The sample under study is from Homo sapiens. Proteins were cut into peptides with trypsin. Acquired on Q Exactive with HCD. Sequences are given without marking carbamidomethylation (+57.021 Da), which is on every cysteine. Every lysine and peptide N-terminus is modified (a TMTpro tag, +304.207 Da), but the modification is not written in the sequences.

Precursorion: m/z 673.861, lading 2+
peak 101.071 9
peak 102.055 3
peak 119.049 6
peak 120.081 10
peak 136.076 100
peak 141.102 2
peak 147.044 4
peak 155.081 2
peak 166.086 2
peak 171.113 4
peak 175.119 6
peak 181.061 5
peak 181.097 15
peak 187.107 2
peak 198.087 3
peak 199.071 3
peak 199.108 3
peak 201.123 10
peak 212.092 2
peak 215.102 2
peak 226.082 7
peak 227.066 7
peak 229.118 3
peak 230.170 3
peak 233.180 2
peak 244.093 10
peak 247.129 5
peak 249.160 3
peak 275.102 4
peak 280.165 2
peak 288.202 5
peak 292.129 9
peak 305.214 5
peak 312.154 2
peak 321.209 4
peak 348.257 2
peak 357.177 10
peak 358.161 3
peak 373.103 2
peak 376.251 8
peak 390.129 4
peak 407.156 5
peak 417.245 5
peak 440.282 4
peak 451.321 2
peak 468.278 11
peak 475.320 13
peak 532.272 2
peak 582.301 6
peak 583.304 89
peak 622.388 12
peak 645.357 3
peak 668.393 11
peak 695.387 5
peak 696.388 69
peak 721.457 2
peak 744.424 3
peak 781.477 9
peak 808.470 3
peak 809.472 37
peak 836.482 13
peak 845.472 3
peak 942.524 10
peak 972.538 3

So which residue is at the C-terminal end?
The residue is leucine or isoleucine (L/I).

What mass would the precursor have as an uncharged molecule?
Neutral mass = 2 × (m/z − 1.00728) = 1345.707 Da.

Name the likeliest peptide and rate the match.
YDLLYQDI (prob. 0.95)

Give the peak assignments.
136.076,immonium Y
583.304,b2
696.388,b3
809.472,b4
468.278,b1
668.393,a3
244.093,internal QD
357.177,y3-H2O
781.477,a4
292.129,internal YQ
101.071,immonium Q
247.129,y2
305.214,intact tag
407.156,internal YQD
440.282,a1
229.118,y2-H2O
972.538,b5
358.161,y3-NH3
Looks chimeric with: AVFVDLEPTVIDEIR/3 at m/z 674.05, with y1 175.119, y2 288.202, y3 417.245, b2 475.320, y4 532.272, b3 622.388, y5 645.357, b4 721.457, y6 744.424, b5 836.482, y7 845.472, y8 942.524